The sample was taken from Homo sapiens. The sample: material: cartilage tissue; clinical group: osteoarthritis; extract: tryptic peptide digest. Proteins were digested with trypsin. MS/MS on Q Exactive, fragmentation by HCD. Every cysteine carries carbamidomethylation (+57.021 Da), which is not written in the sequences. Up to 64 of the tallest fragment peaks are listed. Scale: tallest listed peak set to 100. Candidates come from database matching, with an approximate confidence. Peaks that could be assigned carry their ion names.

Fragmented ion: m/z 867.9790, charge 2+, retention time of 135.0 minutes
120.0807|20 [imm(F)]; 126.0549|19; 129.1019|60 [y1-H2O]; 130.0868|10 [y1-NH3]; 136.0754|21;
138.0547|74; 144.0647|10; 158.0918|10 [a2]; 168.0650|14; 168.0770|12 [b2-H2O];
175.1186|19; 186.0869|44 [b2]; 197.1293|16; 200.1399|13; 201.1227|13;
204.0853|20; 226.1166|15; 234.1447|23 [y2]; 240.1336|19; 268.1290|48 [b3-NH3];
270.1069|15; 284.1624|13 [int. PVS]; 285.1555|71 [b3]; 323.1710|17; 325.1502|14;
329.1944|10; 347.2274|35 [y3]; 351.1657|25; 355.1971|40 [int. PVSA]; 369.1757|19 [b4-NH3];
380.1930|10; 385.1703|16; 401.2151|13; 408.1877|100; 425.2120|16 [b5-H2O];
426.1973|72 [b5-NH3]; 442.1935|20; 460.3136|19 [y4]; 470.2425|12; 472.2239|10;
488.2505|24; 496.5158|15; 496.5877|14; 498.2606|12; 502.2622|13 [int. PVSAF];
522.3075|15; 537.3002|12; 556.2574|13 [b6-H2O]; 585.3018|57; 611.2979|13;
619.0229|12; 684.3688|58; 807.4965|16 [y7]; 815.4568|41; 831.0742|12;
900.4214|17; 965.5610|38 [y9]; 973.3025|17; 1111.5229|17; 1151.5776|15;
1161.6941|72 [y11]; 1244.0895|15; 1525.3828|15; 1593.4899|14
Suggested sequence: QGVTGMPVSAFTVILSK, probability 0.99
Modified residues: none
Formula: C78H131N19O23S
Mass error: +2.8 ppm
Intensity explained: 42%
Backbone bonds with an ion: 8 of 16
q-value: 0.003
Source protein: Collagen alpha-1(X) chain (COL10A1, Q03692)
Protein positions: 544-560
Precursor neutral mass: 1733.943 Da
Residues whose order the peaks leave open: Q1-G2, T4-M6, P7-V8, S9-A10, F11-V13, S16-K17